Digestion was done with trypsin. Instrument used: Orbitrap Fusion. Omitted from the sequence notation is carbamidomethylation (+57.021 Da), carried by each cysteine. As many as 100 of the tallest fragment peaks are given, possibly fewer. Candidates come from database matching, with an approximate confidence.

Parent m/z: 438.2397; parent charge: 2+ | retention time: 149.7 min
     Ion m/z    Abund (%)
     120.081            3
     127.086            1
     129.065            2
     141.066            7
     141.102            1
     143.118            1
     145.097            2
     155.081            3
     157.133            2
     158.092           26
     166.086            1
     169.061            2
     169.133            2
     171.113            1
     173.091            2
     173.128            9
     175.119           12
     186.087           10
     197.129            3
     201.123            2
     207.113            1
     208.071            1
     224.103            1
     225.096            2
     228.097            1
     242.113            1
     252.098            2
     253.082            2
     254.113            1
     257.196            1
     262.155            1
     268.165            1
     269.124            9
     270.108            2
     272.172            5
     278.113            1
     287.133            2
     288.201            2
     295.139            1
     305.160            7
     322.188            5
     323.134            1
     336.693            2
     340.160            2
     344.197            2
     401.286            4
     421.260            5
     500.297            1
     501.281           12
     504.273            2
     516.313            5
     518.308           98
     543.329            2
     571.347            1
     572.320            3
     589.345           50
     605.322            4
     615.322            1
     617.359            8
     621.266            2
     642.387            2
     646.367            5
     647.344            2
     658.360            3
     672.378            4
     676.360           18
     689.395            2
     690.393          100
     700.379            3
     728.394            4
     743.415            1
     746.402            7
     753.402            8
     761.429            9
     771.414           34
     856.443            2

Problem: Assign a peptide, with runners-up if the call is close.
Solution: NATAPVFR (very high, 99%)

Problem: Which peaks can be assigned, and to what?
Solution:
| m/z | ion |
|---|---|
| 120.081 | imm(F) |
| 145.097 | internal-AT-28 |
| 155.081 | internal-AT-18 |
| 158.092 | a2 |
| 169.061 | b2-17 |
| 169.133 | internal-PV-28 |
| 173.091 | internal-AT |
| 175.119 | y1 |
| 186.087 | b2 |
| 197.129 | internal-PV |
| 268.165 | internal-APV |
| 269.124 | b3-18 |
| 270.108 | b3-17 |
| 287.133 | b3 |
| 305.160 | y2-17 |
| 322.188 | y2 |
| 336.693 | y6-18^2 |
| 340.160 | b4-18 |
| 344.197 | internal-PVF |
| 421.260 | y3 |
| 500.297 | y4-18 |
| 501.281 | y4-17 |
| 518.308 | y4 |
| 572.320 | y5-17 |
| 589.345 | y5 |
| 672.378 | y6-18 |
| 690.393 | y6 |
| 743.415 | y7-18 |
| 761.429 | y7 |

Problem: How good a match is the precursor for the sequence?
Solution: From the calculated m/z, 438.2403, an error of -1.4 ppm follows.